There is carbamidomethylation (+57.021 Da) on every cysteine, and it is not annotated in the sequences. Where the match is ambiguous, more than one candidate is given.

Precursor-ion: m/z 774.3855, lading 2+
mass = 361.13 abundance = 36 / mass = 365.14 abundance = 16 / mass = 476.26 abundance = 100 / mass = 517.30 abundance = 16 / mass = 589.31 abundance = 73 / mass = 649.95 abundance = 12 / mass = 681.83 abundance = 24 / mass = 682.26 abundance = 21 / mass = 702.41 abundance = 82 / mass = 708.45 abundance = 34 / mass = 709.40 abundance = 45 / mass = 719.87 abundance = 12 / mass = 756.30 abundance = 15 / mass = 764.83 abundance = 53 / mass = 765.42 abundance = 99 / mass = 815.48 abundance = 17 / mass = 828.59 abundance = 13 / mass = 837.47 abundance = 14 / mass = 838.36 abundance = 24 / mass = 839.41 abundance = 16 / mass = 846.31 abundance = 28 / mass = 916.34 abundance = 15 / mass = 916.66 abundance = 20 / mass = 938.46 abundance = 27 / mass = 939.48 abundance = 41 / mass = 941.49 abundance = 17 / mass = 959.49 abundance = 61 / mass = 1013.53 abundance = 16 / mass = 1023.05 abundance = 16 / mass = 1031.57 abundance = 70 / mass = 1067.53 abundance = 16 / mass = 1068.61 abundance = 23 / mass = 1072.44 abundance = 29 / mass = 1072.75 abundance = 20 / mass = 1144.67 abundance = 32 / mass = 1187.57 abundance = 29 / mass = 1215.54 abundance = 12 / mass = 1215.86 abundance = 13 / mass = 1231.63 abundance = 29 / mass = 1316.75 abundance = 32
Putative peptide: ACTALDTLLLDGER [near certain]
Modified residues: only the fixed ones; Molecular formula: C64H110N18O24S; Calculated mass: 1546.7661 Da; Intensity explained: 62%; Backbone bonds with an ion: 10 of 13; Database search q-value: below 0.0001; Measured neutral mass: 1546.756 Da; Stretches of unproven order: A1-C2, G12-R14
What each peak is:
mass = 361.13 abundance = 36 label = y3 / mass = 365.14 abundance = 16 label = n/a / mass = 476.26 abundance = 100 label = y4 / mass = 517.30 abundance = 16 label = b5 / mass = 589.31 abundance = 73 label = y5 / mass = 649.95 abundance = 12 label = y12-18^2 / mass = 681.83 abundance = 24 label = n/a / mass = 682.26 abundance = 21 label = n/a / mass = 702.41 abundance = 82 label = y6 / mass = 708.45 abundance = 34 label = n/a / mass = 709.40 abundance = 45 label = n/a / mass = 719.87 abundance = 12 label = n/a / mass = 756.30 abundance = 15 label = n/a / mass = 764.83 abundance = 53 label = n/a / mass = 765.42 abundance = 99 label = precursor-18^2 / mass = 815.48 abundance = 17 label = y7 / mass = 828.59 abundance = 13 label = n/a / mass = 837.47 abundance = 14 label = n/a / mass = 838.36 abundance = 24 label = n/a / mass = 839.41 abundance = 16 label = n/a / mass = 846.31 abundance = 28 label = b8 / mass = 916.34 abundance = 15 label = n/a / mass = 916.66 abundance = 20 label = y8 / mass = 938.46 abundance = 27 label = n/a / mass = 939.48 abundance = 41 label = n/a / mass = 941.49 abundance = 17 label = b9-18 / mass = 959.49 abundance = 61 label = b9 / mass = 1013.53 abundance = 16 label = y9-18 / mass = 1023.05 abundance = 16 label = n/a / mass = 1031.57 abundance = 70 label = y9 / mass = 1067.53 abundance = 16 label = n/a / mass = 1068.61 abundance = 23 label = n/a / mass = 1072.44 abundance = 29 label = b10 / mass = 1072.75 abundance = 20 label = n/a / mass = 1144.67 abundance = 32 label = y10 / mass = 1187.57 abundance = 29 label = b11 / mass = 1215.54 abundance = 12 label = n/a / mass = 1215.86 abundance = 13 label = y11 / mass = 1231.63 abundance = 29 label = n/a / mass = 1316.75 abundance = 32 label = y12

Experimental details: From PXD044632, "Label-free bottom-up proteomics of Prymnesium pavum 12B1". The sample was sourced from Prymnesium parvum. Sample details: strain: 12B1; material: lyophilized cell pellet; extract: tryptic peptides (urea/SDS lysate). The proteins had been digested by trypsin. Fragmentation was carried out by CID, with Orbitrap Fusion as the instrument. The fragment scans are low resolution (about ±0.5 m/z).